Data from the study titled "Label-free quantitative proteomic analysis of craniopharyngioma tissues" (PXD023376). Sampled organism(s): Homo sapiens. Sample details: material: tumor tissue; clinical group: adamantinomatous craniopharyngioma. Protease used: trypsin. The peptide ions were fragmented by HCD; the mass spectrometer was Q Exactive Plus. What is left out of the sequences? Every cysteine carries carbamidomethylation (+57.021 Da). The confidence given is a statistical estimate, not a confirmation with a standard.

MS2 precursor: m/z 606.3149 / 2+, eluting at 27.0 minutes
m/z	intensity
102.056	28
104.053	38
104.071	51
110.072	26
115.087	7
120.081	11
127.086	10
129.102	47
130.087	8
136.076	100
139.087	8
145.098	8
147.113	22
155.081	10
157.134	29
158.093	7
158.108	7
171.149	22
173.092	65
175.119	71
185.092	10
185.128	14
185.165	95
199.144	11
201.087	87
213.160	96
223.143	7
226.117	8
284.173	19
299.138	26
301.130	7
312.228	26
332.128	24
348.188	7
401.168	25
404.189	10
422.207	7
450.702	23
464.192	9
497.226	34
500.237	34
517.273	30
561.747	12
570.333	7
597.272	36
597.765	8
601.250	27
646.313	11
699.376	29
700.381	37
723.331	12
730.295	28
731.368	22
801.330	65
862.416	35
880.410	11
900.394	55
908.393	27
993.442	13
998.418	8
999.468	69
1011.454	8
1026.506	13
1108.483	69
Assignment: LVVVAEHCER 99%
Modified residues: only the fixed ones; Calculated mass: 1210.6128 Da; Error: +2.0 ppm; Share of listed intensity explained: 38%; Bonds covered: 7 of 9; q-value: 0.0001; Protein's organism: Homo sapiens; Observed mass: 1210.615 Da; Order not shown by the fragments: L1-V2, C8-E9
Fragment assignments: 102.056 imm. E, 110.072 imm. H, 158.093 y1-NH3, 175.119 y1, 185.165 a2, 213.160 b2, 312.228 b3, 401.168 y6^2, 450.702 y7^2, 464.192 y3, 500.237 y8^2, 601.250 y4, 730.295 y5, 801.330 y6, 900.394 y7, 999.468 y8